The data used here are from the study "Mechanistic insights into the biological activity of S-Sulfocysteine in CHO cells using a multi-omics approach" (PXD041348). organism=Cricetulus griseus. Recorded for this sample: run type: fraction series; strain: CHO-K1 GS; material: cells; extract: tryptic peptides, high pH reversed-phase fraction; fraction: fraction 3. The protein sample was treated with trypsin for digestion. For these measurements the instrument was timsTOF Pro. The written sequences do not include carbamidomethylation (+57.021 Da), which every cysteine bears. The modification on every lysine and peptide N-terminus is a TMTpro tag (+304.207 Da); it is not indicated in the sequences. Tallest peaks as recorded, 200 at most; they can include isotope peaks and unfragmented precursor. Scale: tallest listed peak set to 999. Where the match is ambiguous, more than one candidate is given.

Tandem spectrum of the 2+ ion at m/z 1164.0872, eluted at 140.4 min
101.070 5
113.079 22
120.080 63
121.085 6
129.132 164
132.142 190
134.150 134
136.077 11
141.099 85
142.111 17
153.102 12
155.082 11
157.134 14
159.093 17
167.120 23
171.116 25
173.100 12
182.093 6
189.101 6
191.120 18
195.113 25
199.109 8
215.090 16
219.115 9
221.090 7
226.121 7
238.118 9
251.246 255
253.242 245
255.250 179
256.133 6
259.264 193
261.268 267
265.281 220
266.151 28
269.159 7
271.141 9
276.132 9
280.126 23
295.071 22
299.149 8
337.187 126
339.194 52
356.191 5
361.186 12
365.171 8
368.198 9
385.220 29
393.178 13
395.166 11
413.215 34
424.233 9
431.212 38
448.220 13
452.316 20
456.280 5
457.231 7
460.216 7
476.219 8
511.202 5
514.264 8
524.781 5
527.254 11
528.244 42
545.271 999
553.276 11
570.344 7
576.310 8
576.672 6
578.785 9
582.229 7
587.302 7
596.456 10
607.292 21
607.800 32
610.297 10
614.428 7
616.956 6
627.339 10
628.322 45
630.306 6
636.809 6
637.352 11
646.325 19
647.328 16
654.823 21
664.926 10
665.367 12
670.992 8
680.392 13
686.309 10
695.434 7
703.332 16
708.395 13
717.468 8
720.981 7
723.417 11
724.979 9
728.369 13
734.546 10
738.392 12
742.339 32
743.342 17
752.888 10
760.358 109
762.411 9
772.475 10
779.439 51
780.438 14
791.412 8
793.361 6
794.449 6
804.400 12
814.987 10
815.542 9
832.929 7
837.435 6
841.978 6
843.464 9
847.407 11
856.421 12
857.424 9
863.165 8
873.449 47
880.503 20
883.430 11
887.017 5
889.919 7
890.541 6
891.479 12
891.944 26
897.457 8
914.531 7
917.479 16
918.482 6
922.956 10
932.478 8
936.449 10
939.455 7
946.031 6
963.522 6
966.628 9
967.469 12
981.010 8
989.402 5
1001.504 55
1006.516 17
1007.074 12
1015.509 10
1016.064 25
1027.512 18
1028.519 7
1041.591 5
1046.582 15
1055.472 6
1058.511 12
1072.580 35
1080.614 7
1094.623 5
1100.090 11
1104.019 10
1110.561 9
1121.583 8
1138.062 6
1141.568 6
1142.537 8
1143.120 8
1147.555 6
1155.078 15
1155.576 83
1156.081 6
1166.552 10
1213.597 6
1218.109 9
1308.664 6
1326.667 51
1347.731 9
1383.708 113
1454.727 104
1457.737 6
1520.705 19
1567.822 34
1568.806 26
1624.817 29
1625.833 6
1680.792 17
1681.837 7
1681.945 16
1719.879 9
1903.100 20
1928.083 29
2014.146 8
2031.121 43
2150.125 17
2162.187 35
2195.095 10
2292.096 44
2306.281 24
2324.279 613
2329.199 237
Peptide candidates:
1. FGQAATM[Oxidation]EGIGAIGGTPPAFN - 99%
PTMs: oxidation on M7
Molecular formula: C97[13C]7H160N24[15N]2O32S
Precursor error: +0.4 ppm
Explained intensity: 38%
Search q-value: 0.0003
Organism: Cricetulus griseus
Specificity: one end was not made by the enzyme
Order not fixed by the main ion series: F1-Q3, T6-M7, E8-G9, P18-A19
Ions assigned: 545.271 = y5 | 132.142 = reporter ion | 129.132 = reporter ion | 134.150 = reporter ion | 1383.708 = b11 | 760.358 = y8 | 1454.727 = b12 | 1155.576 = p-NH3 2+ | 120.080 = immonium F | 1001.504 = y11 | 779.439 = b5 | 1326.667 = b10 | 873.449 = y9 | 528.244 = y5-NH3 | 413.215 = internal-PPAF | 1567.822 = b13 | 742.339 = y8-H2O | 1624.817 = b14 | 266.151 = internal-PPA | 280.126 = y2 | 646.325 = y6 | 1027.512 = b7 | 743.342 = y8-H2O M+1 | 703.332 = y7 | 1155.078 = p-H2O 2+ | 780.438 = b5 M+1 | 708.395 = b4 | 448.220 = y4 | 856.421 = y9-NH3 | 637.352 = b3 | 2195.095 = b20 | 686.309 = y7-NH3 | 271.141 = internal-QAA | 762.411 = b5-NH3 | 857.424 = y9-NH3 M+1 | 1681.837 = b15 | 1028.519 = b7 M+1 | 1156.081 = p-NH3 2+ M+1 | 1625.833 = b14 M+1 | 1308.664 = b10-H2O | 963.522 = b7-CH4SO | 121.085 = immonium F M+1 | 1213.597 = b9 | 101.070 = immonium Q